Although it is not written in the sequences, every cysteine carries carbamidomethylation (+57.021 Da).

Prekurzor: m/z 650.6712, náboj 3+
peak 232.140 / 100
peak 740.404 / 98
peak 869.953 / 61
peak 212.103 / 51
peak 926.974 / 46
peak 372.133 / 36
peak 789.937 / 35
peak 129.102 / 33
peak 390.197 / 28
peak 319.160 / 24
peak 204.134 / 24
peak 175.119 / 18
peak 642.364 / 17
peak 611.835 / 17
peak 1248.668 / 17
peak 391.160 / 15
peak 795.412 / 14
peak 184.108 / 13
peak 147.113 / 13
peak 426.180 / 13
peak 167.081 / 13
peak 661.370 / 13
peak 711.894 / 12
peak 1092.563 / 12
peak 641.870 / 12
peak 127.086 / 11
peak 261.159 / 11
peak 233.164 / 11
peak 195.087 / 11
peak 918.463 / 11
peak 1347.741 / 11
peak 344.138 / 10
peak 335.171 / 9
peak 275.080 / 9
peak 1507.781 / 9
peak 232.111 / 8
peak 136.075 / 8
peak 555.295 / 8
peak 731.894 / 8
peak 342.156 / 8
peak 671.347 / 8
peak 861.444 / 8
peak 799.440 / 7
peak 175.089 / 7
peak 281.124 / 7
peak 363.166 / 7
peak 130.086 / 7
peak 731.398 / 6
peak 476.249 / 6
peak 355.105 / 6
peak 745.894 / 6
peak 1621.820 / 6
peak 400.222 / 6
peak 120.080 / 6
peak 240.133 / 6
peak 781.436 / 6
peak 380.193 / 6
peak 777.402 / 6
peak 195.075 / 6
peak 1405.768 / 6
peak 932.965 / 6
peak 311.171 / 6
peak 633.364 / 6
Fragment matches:
232.140: y2
740.404: y14++
869.953: y16++
212.103: b2
926.974: y17++
372.133: b3
789.937: y15++
175.119: y1
611.835: y11++
795.412: y7
184.108: a2
661.370: y12++
711.894: y13++
1092.563: y10-NH3
918.463: y17-NH3++
344.138: a3
275.080: internal NC
555.295: y10++
731.894: y14-NH3++
861.444: y16-NH3++
731.398: y14-H2O++
355.105: b3-NH3
777.402: y7-H2O
195.075: b2-NH3
Leading candidate: PNCVGTVLASRPHTLDGR - very strong, 99%
Precursor mass error: +0.8 ppm
Matched intensity: 59%
From protein: DAZ-associated protein 1 (DAZAP1, Q96EP5)
Residues the ladder does not order: A9-R11, P12-D16

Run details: The sample was sourced from Homo sapiens. Spectra were acquired by HCD fragmentation.